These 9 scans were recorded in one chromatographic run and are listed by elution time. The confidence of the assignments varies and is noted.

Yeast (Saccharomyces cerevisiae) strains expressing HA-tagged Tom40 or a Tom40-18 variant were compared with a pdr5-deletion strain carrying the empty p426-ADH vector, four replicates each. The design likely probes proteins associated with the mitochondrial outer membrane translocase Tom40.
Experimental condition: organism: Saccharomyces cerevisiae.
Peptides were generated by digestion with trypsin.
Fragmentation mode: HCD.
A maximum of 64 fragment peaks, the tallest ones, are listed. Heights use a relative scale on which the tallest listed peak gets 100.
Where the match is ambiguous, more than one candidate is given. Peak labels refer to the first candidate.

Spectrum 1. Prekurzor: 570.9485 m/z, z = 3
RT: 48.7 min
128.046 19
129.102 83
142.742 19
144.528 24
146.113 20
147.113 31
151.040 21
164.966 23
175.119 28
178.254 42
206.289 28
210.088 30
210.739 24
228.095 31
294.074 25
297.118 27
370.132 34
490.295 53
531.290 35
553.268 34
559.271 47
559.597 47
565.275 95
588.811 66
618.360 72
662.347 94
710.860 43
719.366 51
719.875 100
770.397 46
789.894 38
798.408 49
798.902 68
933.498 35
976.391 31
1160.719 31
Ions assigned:
* 129.102 = y1-H2O
* 147.113 = y1
* 370.132 = b4-H2O
* 490.295 = y4
* 565.275 = precursor-NH3^3
* 588.811 = y10^2
* 618.360 = y5
* 662.347 = y11^2
* 710.860 = y12-NH3^2
* 719.366 = y12^2
* 789.894 = y14-NH3^2
* 798.408 = y14^2
* 798.902 = y14^2+i
* 933.498 = y8
* 976.391 = b9-H2O
Top hit: N(deam)GTNFDKESVQNTKK
Match probability: 80%
Not ruled out: NGTN(deam)FDKESVQNTKK [15%]

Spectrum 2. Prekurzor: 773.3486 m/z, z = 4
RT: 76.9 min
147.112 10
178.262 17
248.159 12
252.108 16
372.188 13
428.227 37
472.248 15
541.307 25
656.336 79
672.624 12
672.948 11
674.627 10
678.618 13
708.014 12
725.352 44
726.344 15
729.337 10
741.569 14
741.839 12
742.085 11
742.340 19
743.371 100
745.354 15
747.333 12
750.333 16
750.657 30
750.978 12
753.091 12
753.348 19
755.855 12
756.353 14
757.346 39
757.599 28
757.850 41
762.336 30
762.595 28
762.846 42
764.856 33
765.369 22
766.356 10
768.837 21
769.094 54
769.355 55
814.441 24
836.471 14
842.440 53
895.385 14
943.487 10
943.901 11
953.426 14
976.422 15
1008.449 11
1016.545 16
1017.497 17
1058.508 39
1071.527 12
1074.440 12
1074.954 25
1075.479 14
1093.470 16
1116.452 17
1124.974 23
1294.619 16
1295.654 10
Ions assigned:
* 147.112 = y1
* 248.159 = y2
* 372.188 = b7^2
* 428.227 = b4
* 472.248 = b9^2
* 541.307 = b5
* 656.336 = b6
* 725.352 = b7-H2O
* 726.344 = b7-NH3
* 743.371 = b7
* 750.333 = y20^3
* 757.346 = precursor-CH4SO^4
* 757.599 = precursor-CH4SO^4+i
* 757.850 = precursor-CH4SO^4+2i
* 768.837 = precursor-H2O^4
* 769.094 = precursor-NH3^4
* 814.441 = a8
* 836.471 = y8
* 842.440 = b8
* 895.385 = y16^2
* 943.487 = b9
* 943.901 = y17-H2O^2
* 1058.508 = b10
* 1074.440 = y19^2
* 1116.452 = y20-NH3^2
* 1124.974 = y20^2
Top hit: RDGVLDSVTDQDSKDSTYSM(ox)SSTLSLTK and a calcium ion in place of two protons (+37.947 Da), position not fixed by the fragments
Match probability: 40%

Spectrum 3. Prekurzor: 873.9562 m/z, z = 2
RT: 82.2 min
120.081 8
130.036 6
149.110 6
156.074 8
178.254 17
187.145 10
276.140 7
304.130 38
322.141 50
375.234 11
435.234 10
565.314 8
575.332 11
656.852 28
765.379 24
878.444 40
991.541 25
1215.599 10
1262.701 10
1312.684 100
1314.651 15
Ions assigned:
* 304.130 = b3-H2O
* 322.141 = b3
* 375.234 = y3
* 435.234 = b8^2
* 656.852 = y12^2
* 765.379 = y7
* 878.444 = y8
* 991.541 = y9
* 1312.684 = y12
Top hit: GYTLPSHIISTSDVTR
Match probability: 90%
Calculated mass: 1745.8948 Da | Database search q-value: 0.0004 | Peptide ends: one end was not made by the enzyme

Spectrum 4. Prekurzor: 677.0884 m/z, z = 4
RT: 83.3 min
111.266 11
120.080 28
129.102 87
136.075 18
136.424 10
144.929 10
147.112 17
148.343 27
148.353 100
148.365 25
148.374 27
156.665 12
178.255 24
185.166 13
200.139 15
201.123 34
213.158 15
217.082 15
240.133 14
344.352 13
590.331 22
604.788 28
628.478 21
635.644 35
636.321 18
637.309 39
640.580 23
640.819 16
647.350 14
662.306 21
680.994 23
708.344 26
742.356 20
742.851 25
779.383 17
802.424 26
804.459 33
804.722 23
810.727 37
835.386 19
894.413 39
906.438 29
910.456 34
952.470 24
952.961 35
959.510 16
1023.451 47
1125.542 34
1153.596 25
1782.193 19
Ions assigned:
* 120.080 = imm. F
* 136.075 = imm. Y
* 604.788 = y11^2
* 637.309 = y5
* 647.350 = b5-H2O
* 662.306 = y12^2
* 680.994 = y18^3
* 708.344 = y6
* 779.383 = y7
* 802.424 = b6
* 810.727 = y21^3
* 894.413 = y8
* 952.470 = y17^2
* 1023.451 = y9
Top hit: FKELFHPEQLIN(deam)GKEDAANNYAR
Match probability: 90%
Calculated mass: 2704.3245 Da | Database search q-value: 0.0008

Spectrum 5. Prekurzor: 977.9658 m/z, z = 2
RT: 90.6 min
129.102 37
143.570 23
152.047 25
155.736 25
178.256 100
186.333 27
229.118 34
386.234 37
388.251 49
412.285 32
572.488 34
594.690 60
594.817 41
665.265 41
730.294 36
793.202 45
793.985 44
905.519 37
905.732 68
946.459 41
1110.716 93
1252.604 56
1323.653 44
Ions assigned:
* 129.102 = y1-H2O
* 229.118 = b2
* 388.251 = y3
* 1252.604 = y10
* 1323.653 = y11
Top hit: LDSNTTATKEEFDDQLK
Match probability: 90%
Calculated mass: 1953.9167 Da | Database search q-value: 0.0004 | Peptide ends: one end was not made by the enzyme

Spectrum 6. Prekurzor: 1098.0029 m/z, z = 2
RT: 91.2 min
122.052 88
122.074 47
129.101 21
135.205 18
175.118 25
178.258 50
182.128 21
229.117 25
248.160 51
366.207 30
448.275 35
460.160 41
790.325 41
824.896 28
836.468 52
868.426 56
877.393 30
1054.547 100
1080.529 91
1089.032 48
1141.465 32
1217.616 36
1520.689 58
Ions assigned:
* 129.101 = y1-H2O
* 248.160 = y2
* 448.275 = y4
* 460.160 = b4
* 790.325 = b7
* 824.896 = y15^2
* 836.468 = y8
* 868.426 = y16^2
* 1054.547 = y10
* 1141.465 = b10
* 1217.616 = y11
* 1520.689 = y14
Top hit: TDQDSKDSTYSMSSTLSLTK
Match probability: 90%
Calculated mass: 2193.9947 Da | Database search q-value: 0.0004 | Peptide ends: one end was not made by the enzyme

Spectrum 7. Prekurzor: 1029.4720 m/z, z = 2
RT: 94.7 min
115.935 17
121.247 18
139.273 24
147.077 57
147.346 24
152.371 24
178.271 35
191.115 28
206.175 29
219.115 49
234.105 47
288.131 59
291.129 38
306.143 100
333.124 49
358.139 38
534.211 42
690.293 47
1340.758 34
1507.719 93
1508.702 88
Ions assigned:
* 147.077 = y1
* 191.115 = a2
* 219.115 = b2
* 234.105 = y2
* 288.131 = b3-H2O
* 291.129 = y3
* 306.143 = b3
* 333.124 = int(SMN)
* 534.211 = b5-NH3
* 1507.719 = y14
Top hit: AFSMNPAFQTSHTFSIGSQ
Match probability: 90%
Calculated mass: 2056.9313 Da | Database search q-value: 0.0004 | Peptide ends: one end was not made by the enzyme

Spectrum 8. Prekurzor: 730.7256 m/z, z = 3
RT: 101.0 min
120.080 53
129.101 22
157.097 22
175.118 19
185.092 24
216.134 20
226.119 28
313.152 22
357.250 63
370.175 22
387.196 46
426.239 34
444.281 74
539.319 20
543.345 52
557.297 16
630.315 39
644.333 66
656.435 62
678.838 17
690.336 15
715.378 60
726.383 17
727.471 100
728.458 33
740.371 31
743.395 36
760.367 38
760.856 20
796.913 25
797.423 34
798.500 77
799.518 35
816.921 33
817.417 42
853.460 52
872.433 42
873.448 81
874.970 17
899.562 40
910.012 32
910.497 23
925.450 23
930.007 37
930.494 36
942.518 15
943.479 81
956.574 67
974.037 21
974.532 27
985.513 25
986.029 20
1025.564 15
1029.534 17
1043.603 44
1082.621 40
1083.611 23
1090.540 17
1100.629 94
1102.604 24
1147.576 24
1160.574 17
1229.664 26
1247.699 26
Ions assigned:
* 120.080 = imm. F
* 129.101 = y1-H2O
* 157.097 = int(SP-CO)
* 185.092 = int(SP)
* 216.134 = b2
* 313.152 = b3-H2O
* 357.250 = y3
* 370.175 = b4-H2O
* 444.281 = y4
* 543.345 = y5
* 630.315 = b6
* 656.435 = y6
* 715.378 = y15-H2O^2
* 727.471 = y7
* 743.395 = b7
* 798.500 = y8
* 872.433 = b8
* 899.562 = y9
* 925.450 = b9-H2O
* 930.494 = y19^2
* 943.479 = b9
* 956.574 = y10
* 1043.603 = y11
* 1082.621 = y12-H2O
* 1083.611 = y12-NH3
* 1090.540 = b10
* 1100.629 = y12
* 1147.576 = b11
* 1247.699 = y13
Top hit: SKN(deam)GELLEAFGSGTAAIVSPIK
Match probability: 95%
Calculated mass: 2189.1580 Da | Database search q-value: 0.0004

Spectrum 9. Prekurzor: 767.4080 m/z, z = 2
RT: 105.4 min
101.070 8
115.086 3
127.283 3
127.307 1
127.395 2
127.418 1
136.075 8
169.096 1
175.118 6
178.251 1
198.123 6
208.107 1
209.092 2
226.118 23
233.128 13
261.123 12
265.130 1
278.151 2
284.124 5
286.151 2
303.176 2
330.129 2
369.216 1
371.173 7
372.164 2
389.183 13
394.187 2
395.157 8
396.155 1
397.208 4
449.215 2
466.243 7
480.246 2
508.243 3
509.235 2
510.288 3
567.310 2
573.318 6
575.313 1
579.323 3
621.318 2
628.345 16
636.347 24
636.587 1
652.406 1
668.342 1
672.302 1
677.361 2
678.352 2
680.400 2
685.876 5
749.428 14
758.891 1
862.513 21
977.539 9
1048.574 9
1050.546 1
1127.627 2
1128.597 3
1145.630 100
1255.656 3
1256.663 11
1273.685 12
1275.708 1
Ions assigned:
* 101.070 = imm. Q
* 136.075 = imm. Y
* 169.096 = int(PA)
* 175.118 = y1
* 198.123 = int(PQ-CO)
* 226.118 = int(PQ)
* 233.128 = a2
* 261.123 = b2
* 284.124 = int(PAD)
* 286.151 = y2-NH3
* 303.176 = y2
* 371.173 = b3-H2O
* 389.183 = b3
* 397.208 = int(PADL)
* 449.215 = y3-NH3
* 466.243 = y3
* 509.235 = int(PQPAD)
* 510.288 = int(PADLL)
* 567.310 = int(PADLLG)
* 573.318 = y10^2
* 579.323 = y4
* 628.345 = y11-H2O^2
* 636.347 = y5
* 672.302 = b6
* 677.361 = y12-NH3^2
* 685.876 = y12^2
* 749.428 = y6
* 758.891 = precursor-NH3^2
* 862.513 = y7
* 977.539 = y8
* 1048.574 = y9
* 1050.546 = b10-H2O
* 1127.627 = y10-H2O
* 1128.597 = y10-NH3
* 1145.630 = y10
* 1256.663 = y11-NH3
* 1273.685 = y11
Top hit: YPQPADLLGIYQR
Match probability: 99%
Calculated mass: 1532.7987 Da | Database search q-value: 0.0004 | Peptide ends: one end was not made by the enzyme